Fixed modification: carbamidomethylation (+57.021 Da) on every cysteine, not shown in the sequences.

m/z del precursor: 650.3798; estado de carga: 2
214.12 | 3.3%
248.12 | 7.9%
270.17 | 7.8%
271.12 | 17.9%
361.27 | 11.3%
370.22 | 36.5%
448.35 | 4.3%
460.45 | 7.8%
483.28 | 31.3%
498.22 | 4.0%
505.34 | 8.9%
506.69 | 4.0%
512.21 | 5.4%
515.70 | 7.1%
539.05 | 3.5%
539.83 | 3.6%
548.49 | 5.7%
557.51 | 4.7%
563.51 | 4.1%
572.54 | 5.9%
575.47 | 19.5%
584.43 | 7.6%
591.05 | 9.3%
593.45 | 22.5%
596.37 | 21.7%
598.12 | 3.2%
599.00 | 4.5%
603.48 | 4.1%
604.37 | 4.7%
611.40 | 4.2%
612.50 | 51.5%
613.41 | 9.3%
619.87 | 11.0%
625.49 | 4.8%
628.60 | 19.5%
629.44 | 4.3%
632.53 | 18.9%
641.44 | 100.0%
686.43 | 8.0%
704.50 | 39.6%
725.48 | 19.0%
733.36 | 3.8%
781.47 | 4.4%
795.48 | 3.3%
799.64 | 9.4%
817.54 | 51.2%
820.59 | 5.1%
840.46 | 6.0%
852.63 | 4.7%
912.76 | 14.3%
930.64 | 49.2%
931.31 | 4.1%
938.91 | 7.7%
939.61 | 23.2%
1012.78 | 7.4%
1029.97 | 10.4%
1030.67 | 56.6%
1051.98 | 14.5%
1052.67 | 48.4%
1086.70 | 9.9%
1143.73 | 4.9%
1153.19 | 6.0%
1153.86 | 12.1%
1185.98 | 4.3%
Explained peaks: y2 +TK 248.12, y3 +L 361.27, y4 +V 460.45, y5 +D 575.47, y6 +E 704.50, y7 +I 817.54, y8 +L 930.64, y9 +V 1029.97, y10 +G 1086.70, y11++ +V 593.45, b2 +(carb)-AV 214.12, b3 +G 271.12, b4 +V 370.22, b5 +L 483.28, b6 +I 596.37, b7 +E 725.48, b8 +D 840.46, b9 +V 939.61, b10 +L 1052.67, b11 +T 1153.86, y5-H2O 557.51, y6-H2O 686.43, y7-H2O 799.64, y9-NH3 1012.78, parent-H2O++ 641.44
Interpretation: (carb)-AVGVLIEDVLTK (high)
Theoretical neutral mass: 1298.7446 Da
Precursor error: +0.4 ppm
Intensity explained: 62%
Backbone bonds with an ion: 11 of 11
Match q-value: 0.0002
Taxon: Bacillus subtilis
Neutral mass: 1298.745 Da
Order taken from the database: none

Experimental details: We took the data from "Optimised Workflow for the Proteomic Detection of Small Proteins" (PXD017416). The sample under study is from Bacillus subtilis subsp. subtilis str. 168. Cells sonicated; optional small-protein enrichment on 8.5 nm pore styrene-divinylbenzene resin; TCEP/iodoacetamide; digestion with trypsin, Lys-C or Arg-C (RapiGest in main experiment); C18 tips; nanoLC C18 20 cm; top20 CID on Orbitrap Elite or top10 HCD on Q Exactive. Sample details: strain: 168 trp+; material: cells; extract: Lys-C digest; method: LTQ Orbitrap Elite, CID. The protein sample was treated with trypsin for digestion. Frag. method: CID. Expect fragment mass errors of up to 0.5 m/z.